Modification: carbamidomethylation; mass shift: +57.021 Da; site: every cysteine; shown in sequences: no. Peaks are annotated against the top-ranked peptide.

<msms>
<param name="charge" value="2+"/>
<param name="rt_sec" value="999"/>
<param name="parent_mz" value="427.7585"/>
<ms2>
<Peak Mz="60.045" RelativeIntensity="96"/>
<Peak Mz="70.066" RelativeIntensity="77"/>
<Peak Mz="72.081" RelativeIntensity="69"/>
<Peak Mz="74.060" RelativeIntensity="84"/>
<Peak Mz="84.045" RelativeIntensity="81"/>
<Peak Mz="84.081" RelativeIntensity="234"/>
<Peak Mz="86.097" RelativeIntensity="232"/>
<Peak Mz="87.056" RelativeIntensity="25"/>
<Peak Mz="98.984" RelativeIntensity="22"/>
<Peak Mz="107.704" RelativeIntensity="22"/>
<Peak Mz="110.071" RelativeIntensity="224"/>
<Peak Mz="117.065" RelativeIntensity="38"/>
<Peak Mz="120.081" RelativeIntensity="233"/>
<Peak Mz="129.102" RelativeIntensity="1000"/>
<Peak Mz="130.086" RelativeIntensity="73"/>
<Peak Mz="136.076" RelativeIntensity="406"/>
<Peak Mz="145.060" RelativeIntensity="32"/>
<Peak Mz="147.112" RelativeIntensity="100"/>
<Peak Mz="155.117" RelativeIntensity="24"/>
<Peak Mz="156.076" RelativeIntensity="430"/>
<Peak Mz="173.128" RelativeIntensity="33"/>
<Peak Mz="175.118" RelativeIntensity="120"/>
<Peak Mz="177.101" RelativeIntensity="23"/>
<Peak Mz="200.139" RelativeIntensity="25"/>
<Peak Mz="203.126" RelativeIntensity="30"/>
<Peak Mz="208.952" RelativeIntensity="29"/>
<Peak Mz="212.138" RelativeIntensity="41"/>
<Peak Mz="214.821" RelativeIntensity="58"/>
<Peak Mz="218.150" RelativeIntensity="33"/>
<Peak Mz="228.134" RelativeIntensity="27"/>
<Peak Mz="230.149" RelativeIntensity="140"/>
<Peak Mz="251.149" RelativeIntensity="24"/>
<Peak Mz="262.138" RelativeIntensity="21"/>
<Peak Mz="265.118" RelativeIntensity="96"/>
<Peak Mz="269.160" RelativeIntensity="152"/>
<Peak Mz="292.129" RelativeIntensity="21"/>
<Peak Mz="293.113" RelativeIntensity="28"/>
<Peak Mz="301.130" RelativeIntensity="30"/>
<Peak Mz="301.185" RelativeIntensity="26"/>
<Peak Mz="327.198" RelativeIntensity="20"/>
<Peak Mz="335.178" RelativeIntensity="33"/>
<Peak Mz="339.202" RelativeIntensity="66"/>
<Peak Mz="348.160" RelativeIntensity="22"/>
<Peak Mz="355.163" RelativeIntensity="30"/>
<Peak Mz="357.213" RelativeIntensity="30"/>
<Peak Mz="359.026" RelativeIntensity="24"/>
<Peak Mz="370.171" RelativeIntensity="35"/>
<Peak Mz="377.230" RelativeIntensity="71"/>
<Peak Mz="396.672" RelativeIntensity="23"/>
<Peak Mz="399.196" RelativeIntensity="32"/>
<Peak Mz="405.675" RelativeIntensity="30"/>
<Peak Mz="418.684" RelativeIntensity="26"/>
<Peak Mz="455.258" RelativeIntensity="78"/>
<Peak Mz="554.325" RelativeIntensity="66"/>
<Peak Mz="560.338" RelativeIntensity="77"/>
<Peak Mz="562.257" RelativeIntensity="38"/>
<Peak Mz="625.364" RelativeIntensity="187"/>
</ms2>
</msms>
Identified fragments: 156.076 = y1 +H | 269.160 = y2 +L | 455.258 = y4 +SV | 228.134 = y4 2+ | 554.325 = y5 +V | 625.364 = y6 +A | 377.230 = y7 2+ +K | 230.149 = b2 +TK | 301.185 = b3 +A | 251.149 = y2-H2O | 212.138 = b2-H2O | 74.060 = a1 | 357.213 = int. AVSV | 60.045 = imm(S) | 72.081 = imm(V) | 84.081 = imm(K-NH3) | 86.097 = imm(L/I) | 110.071 = imm(H)
Top candidate: TKAVSVLH
Estimated confidence: near certain
Mods: none | Molecular formula: C38H67N11O11 | Precursor error: +0.3 ppm | Explained intensity: 41% | Bonds covered: 6 of 7 | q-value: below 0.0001 | Protein match: Putative odorant binding protein 18 (OBP18, G8B1M3)

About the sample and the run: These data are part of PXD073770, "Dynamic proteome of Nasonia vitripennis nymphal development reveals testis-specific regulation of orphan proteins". Organism: Nasonia vitripennis. The proteins were cleaved with trypsin. Mass spectrometer: Q Exactive HF.